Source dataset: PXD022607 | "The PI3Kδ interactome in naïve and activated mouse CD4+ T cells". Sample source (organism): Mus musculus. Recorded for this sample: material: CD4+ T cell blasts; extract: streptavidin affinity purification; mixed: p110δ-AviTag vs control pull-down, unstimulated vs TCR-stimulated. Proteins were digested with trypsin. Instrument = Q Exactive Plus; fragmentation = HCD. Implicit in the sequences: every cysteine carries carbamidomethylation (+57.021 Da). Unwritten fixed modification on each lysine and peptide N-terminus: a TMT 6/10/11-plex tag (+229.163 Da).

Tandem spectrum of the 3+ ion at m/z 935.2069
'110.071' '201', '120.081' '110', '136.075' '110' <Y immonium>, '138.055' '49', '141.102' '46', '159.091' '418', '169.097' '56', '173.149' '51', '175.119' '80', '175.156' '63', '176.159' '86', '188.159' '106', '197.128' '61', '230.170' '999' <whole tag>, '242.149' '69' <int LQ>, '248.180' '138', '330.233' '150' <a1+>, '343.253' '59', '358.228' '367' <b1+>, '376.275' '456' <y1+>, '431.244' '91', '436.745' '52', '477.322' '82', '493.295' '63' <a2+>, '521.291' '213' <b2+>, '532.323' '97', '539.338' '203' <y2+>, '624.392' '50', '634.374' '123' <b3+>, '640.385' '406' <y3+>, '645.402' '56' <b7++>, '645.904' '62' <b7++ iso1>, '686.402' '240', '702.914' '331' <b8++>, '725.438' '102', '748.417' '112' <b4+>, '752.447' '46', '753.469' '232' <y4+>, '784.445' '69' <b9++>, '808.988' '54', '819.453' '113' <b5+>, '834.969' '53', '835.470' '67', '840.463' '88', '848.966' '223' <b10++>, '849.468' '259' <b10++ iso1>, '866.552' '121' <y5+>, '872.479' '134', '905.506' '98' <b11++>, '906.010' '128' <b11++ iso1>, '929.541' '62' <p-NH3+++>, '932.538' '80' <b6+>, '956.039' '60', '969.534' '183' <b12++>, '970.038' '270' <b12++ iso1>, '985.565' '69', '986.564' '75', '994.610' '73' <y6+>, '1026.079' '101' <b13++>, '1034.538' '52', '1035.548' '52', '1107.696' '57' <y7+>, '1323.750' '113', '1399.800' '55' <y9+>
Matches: {"QYINAIKDYELQLITYK": 0.99}
Mods: only the fixed ones
Elemental formula: C123[13C]12H214N25[15N]3O35
Calculated monoisotopic mass: 2802.6140 Da
Share of listed intensity explained: 65%
Protein match: Plectin (Plec, Q9QXS1)
Position in protein: 1419-1435